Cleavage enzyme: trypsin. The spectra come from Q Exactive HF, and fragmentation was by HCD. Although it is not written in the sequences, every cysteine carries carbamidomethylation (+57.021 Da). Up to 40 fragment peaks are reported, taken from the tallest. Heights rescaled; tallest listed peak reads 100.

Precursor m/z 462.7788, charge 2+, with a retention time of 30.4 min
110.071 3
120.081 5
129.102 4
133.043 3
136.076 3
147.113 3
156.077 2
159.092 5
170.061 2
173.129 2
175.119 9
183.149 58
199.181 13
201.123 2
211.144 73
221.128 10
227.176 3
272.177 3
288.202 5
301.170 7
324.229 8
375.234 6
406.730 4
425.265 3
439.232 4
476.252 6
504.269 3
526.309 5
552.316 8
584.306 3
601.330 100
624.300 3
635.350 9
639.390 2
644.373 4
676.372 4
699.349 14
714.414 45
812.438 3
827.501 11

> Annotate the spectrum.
[(175.119, "y1 +R"), (288.202, "y2 +I"), (375.234, "y3 +S"), (504.269, "y4 +E"), (601.330, "y5 +P"), (301.170, "y5^2+"), (714.414, "y6 +I"), (827.501, "y7 +I"), (211.144, "b2 +PI"), (324.229, "b3 +I"), (584.306, "y5-NH3"), (183.149, "a2"), (173.129, "int(SI-CO)"), (199.181, "int(II-CO)"), (201.123, "int(SI)"), (227.176, "int(II)")]

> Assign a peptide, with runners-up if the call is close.
PIIPESIR
Confidence: high, 99%

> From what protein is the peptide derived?
Band 7 domain-containing protein (erlin2, A0A8D3BEA5), residues 173 to 180.